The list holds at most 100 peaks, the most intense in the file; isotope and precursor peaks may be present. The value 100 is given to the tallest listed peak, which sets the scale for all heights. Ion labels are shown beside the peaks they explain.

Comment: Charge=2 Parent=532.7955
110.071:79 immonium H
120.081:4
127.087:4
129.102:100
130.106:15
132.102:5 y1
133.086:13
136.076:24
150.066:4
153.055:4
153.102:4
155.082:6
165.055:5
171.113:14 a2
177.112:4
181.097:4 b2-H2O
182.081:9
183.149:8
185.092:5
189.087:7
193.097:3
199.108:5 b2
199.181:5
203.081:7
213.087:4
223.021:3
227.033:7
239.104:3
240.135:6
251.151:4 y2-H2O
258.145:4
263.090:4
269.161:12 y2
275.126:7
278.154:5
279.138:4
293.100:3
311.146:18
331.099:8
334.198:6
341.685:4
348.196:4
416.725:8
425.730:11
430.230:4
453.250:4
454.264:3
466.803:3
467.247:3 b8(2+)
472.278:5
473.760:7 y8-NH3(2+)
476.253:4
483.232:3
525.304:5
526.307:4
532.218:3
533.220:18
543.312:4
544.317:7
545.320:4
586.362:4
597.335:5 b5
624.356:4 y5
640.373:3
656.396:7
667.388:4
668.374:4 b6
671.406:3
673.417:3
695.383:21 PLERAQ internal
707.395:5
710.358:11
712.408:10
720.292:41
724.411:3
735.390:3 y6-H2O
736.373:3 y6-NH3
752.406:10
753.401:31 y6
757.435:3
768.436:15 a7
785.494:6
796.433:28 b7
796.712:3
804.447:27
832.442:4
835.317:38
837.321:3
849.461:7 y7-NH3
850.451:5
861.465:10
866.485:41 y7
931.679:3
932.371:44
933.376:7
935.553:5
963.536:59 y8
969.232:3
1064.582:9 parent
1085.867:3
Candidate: TPLERAQHL
Conf.: near certain, 99%
Competing matches: none close
Molecular formula: C46H77N15O14 | Calculated monoisotopic mass: 1063.5774 Da | Mass error: -0.9 ppm | Explained intensity: 35% | Bonds covered: 8 of 8 | Source protein: Transforming growth factor beta-1 proprotein (TGFB1, P01137) | Neutral mass: 1063.576 Da | Order not shown by the fragments: none

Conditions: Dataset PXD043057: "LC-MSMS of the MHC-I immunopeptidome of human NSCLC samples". The sample was prepared from Homo sapiens. Sample conditions: material: lung tumor tissue; clinical group: non-small cell lung carcinoma; extract: MHC class I immunoprecipitation (W6/32), eluted peptides. These peptides were analyzed without prior protease digestion. Spectrometer: orbitrap.